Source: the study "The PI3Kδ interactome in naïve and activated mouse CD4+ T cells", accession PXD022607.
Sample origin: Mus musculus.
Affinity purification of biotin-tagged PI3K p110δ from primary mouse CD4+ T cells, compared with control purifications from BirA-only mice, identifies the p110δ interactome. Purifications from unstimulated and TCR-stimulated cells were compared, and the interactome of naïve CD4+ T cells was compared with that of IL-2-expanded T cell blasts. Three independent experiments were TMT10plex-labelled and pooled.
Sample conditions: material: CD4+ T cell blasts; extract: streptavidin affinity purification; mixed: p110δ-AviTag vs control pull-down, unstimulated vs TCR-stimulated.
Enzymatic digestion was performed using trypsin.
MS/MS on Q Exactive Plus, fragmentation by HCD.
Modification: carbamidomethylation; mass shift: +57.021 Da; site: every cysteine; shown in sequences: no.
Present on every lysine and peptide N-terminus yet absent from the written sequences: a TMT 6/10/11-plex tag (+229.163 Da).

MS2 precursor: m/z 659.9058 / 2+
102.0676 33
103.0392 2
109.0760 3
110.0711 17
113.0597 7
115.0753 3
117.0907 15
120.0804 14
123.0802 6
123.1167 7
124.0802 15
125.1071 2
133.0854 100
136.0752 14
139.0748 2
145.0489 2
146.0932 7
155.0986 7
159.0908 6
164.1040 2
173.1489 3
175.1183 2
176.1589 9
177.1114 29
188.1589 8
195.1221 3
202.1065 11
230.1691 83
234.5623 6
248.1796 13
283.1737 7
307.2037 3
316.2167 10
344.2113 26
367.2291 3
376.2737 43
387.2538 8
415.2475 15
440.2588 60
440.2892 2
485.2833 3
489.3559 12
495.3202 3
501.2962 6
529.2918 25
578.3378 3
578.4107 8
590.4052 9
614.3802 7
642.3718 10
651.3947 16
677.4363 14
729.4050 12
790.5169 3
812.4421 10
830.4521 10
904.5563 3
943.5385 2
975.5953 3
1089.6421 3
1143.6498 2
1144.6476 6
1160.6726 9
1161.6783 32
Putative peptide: NANLSTIK (0.99)
Modifications: only the fixed ones | Calculated mass: 1317.8022 Da | Explained intensity: 40% | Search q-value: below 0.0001 | Stretches of unproven order: none
Labelled peaks: 376.2737 = y1+ +K | 489.3559 = y2+ +I | 590.4052 = y3+ +T | 677.4363 = y4+ +S | 790.5169 = y5+ +L | 904.5563 = y6+ +N | 975.5953 = y7+ +A | 344.2113 = b1+ +N | 415.2475 = b2+ +A | 529.2918 = b3+ +N | 642.3718 = b4+ +L | 729.4050 = b5+ +S | 830.4521 = b6+ +T | 943.5385 = b7+ +I | 812.4421 = b6-H2O+ | 316.2167 = a1+ | 387.2538 = a2+ | 501.2962 = a3+ | 614.3802 = a4+ | 651.3947 = precursor-NH3++ | 230.1691 = tag ion